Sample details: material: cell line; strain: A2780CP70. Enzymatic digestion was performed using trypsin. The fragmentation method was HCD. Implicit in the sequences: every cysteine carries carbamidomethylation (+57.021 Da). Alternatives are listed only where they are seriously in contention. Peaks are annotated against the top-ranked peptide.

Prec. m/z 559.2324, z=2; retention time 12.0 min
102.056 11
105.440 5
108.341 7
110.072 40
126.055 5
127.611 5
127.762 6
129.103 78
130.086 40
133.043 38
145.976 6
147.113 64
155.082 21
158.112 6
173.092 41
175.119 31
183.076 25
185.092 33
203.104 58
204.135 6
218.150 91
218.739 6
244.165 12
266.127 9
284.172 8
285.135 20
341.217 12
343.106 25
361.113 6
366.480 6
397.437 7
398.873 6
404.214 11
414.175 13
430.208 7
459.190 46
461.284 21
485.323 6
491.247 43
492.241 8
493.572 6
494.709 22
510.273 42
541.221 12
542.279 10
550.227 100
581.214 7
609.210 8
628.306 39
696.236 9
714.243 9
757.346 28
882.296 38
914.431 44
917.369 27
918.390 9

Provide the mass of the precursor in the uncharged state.
It comes to 1116.450 Da, via (m/z − 1.00728) × 2.

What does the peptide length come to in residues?
Peptide length = 10 residues.

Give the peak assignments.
{"y1": 147.113, "y2": 218.150, "y4": 404.214, "y5": 491.247, "y6": 628.306, "y7": 757.346, "y8": 917.369, "y8(2+)": 459.190, "y9(2+)": 494.709, "b3": 361.113, "b6": 714.243, "y1-H2O": 129.103, "y1-NH3": 130.086, "b2-H2O": 183.076, "b3-H2O": 343.106, "b5-H2O": 609.210, "b6-H2O": 696.236, "b8-H2O": 882.296, "a1": 102.056, "a2": 173.092, "p-H2O(2+)": 550.227, "immonium H": 110.072, "immonium C(cam)": 133.043}

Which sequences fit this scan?
EACEHSGEAK
How sure: 0.99

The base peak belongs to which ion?
m/z 550.227: p-H2O(2+), the whole peptide after loss of water.